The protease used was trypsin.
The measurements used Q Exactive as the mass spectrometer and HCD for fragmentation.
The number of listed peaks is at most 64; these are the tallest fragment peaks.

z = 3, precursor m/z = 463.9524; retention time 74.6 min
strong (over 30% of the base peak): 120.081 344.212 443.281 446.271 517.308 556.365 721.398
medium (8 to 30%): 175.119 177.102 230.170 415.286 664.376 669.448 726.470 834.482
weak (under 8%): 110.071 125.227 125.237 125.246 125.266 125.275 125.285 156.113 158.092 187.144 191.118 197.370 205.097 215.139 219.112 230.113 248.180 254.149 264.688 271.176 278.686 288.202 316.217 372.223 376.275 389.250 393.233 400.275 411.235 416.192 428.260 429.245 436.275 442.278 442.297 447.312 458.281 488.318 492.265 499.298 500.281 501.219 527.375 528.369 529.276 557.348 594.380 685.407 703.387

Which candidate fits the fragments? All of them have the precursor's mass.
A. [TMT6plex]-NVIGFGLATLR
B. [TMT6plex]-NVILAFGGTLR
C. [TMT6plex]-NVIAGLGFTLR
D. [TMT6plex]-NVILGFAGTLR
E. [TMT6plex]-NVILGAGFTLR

Option D, [TMT6plex]-NVILGFAGTLR. Matched b and y ions by option: 7 for A, 10 for B, 7 for C, 13 for D and 11 for E.

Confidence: 99%
Peak identities: 120.081 (imm F) | 158.092 (y1-NH3) | 175.119 (y1) | 177.102 (internal GF-CO) | 187.144 (internal TL-CO) | 191.118 (internal FA-CO) | 205.097 (internal GF) | 215.139 (internal TL) | 219.112 (internal FA) | 230.113 (internal AGT) | 230.170 (intact tag) | 271.176 (y2-NH3) | 288.202 (y2) | 316.217 (a1) | 344.212 (b1) | 372.223 (y3-NH3) | 389.250 (y3) | 415.286 (a2) | 428.260 (y4-H2O) | 429.245 (y4-NH3) | 443.281 (b2) | 446.271 (y4) | 499.298 (y5-H2O) | 500.281 (y5-NH3) | 517.308 (y5) | 528.369 (a3) | 556.365 (b3) | 664.376 (y6) | 669.448 (b4) | 703.387 (y7-H2O) | 721.398 (y7) | 726.470 (b5) | 834.482 (y8)